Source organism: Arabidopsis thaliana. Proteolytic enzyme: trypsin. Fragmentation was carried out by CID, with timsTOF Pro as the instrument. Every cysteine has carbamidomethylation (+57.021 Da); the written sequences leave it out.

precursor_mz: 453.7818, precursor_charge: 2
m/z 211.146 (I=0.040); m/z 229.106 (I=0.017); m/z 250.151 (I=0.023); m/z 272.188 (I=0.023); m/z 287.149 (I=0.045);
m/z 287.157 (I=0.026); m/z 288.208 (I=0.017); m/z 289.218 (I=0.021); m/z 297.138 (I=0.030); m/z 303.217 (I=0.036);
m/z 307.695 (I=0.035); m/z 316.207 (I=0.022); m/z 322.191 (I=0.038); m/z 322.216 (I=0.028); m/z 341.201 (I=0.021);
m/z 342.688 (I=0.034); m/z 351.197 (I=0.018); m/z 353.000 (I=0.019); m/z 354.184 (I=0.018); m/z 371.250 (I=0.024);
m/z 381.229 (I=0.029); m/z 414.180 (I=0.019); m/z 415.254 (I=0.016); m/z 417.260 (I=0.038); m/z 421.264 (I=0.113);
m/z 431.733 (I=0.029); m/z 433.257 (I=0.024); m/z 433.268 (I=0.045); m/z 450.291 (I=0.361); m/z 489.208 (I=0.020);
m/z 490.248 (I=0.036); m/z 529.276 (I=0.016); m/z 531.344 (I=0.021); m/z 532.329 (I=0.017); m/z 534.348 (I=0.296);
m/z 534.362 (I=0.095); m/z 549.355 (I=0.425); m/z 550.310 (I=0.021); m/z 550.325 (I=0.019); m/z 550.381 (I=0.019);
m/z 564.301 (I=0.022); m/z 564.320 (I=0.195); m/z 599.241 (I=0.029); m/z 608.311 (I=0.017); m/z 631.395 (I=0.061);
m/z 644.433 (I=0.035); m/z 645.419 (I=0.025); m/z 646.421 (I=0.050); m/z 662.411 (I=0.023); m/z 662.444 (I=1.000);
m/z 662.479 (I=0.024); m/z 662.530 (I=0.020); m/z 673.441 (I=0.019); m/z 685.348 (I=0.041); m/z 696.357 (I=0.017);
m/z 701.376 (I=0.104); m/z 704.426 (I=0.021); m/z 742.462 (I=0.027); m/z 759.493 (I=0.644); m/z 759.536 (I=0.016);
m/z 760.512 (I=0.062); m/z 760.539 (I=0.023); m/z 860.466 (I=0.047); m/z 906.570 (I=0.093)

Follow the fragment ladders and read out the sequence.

The precursor sits at m/z 453.7818 with charge 2+, so the neutral mass is 905.549 Da.

y series, read from the C-terminus, starting from water plus a proton (19.018):
y2 303.217: +284.199 = a mass that would fit K + R
y3 450.291: +147.074 = F
y4 549.355: +99.064 = V
y5 662.444: +113.089 = L/I
y6 759.493: +97.049 = P
Beyond the last y ion, up to the whole peptide (MH+): 147.06 = F

These singly charged ions give only part of the sequence: FPLVF{284.199}. Mass does not tell L from I, so L stands for either.

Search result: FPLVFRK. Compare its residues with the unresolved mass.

- RK: calculated 284.196, observed 284.199
Calculated mass 905.549 Da; observed 905.549 Da.

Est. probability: 99%
What each peak is: 303.217 -> y2, 450.291 -> y3, 549.355 -> y4, 662.444 -> y5, 759.493 -> y6, 433.257 -> y3-NH3, 531.344 -> y4-H2O, 532.329 -> y4-NH3, 645.419 -> y5-NH3, 742.462 -> y6-NH3, 906.570 -> precursor, 211.146 -> int PL